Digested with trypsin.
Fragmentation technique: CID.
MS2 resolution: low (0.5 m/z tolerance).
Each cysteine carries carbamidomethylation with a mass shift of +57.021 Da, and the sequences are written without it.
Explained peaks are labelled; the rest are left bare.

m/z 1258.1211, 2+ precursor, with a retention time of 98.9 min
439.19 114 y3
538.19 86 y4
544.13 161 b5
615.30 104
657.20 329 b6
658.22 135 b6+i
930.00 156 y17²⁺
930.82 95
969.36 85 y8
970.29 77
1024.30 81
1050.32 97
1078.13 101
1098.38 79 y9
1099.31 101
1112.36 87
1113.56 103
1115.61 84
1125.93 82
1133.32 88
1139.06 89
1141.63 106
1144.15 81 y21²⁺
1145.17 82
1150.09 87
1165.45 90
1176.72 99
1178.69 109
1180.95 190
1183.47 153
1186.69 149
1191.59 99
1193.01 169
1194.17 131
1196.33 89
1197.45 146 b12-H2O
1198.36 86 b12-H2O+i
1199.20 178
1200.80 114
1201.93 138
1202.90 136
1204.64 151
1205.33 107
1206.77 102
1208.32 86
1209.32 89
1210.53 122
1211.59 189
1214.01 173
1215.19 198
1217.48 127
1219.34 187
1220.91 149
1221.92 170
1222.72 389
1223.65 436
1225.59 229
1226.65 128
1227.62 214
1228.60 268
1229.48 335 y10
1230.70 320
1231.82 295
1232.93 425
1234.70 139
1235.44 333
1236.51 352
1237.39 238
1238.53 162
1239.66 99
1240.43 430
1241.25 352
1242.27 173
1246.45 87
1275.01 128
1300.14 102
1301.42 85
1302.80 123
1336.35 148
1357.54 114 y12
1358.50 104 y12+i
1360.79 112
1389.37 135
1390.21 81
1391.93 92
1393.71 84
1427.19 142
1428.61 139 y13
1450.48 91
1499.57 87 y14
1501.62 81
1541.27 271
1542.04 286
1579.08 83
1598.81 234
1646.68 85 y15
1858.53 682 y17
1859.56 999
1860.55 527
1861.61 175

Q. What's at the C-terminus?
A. Arginine, i.e. R.

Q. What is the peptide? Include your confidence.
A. LDMIAIPDFAAGAMENFGLVTYR
Confidence in the match: 99%

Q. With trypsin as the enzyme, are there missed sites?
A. Missed cleavages: none.